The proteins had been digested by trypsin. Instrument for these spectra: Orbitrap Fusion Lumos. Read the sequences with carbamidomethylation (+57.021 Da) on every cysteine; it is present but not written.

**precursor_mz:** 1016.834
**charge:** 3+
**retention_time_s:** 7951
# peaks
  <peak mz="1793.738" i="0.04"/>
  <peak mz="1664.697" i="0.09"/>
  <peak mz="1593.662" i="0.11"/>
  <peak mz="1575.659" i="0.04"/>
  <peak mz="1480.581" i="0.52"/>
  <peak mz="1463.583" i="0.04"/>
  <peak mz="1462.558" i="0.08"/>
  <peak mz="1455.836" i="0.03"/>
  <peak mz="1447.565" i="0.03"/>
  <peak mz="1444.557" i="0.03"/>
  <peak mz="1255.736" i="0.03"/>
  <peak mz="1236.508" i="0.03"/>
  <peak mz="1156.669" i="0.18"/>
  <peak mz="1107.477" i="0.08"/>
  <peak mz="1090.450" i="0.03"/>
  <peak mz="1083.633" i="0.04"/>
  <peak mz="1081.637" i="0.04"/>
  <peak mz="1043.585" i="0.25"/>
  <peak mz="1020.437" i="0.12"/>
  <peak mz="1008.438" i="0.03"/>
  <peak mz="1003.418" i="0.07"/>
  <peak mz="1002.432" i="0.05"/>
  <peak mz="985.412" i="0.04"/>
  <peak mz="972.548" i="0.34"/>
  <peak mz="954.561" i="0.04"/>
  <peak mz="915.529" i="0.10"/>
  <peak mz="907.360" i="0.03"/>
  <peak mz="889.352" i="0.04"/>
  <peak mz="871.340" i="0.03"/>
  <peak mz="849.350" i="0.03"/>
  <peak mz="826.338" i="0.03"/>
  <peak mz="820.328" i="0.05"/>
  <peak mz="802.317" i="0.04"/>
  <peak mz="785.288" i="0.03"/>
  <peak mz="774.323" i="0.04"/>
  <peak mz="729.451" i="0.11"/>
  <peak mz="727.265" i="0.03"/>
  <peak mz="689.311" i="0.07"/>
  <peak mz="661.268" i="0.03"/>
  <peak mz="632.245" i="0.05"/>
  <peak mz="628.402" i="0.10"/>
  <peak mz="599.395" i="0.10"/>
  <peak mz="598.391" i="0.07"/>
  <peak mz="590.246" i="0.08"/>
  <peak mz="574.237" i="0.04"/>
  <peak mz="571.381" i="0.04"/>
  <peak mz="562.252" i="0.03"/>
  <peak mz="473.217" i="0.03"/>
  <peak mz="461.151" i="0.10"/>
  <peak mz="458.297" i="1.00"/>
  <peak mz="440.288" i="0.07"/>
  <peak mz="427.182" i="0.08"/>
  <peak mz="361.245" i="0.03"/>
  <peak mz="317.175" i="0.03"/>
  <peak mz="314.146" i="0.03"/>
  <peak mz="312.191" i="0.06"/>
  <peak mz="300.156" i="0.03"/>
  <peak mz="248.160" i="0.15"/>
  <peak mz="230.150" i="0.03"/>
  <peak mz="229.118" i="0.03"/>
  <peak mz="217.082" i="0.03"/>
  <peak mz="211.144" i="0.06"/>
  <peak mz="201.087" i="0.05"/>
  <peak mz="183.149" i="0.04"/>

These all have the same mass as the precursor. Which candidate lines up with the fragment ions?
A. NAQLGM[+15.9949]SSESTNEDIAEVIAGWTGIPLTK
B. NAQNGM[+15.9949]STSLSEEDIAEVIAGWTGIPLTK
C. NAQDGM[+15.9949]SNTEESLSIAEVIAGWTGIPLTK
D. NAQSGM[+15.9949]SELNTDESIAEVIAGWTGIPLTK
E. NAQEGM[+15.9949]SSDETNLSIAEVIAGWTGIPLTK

B.

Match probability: 99%
Assigned peaks: 248.160: y2 | 361.245: y3 | 458.297: y4 | 571.381: y5 | 628.402: y6 | 729.451: y7 | 915.529: y8 | 972.548: y9 | 1043.585: y10 | 1156.669: y11 | 1255.736: y12 | 1455.836: y14 | 314.146: b3 | 632.245: b6 | 820.328: b8 | 907.360: b9 | 1020.437: b10 | 1107.477: b11 | 1236.508: b12 | 1480.581: b14 | 1593.662: b15 | 1664.697: b16 | 1793.738: b17 | 230.150: y2-18 | 440.288: y4-18 | 802.317: b8-18 | 889.352: b9-18 | 1002.432: b10-18 | 1003.418: b10-17 | 1090.450: b11-17 | 1462.558: b14-18 | 1575.659: b15-18 | 183.149: int. IP-28 | 201.087: int. AE | 211.144: int. IP | 217.082: int. SE | 229.118: int. DI | 300.156: int. DIA | 312.191: int. PLT | 461.151: int. SEED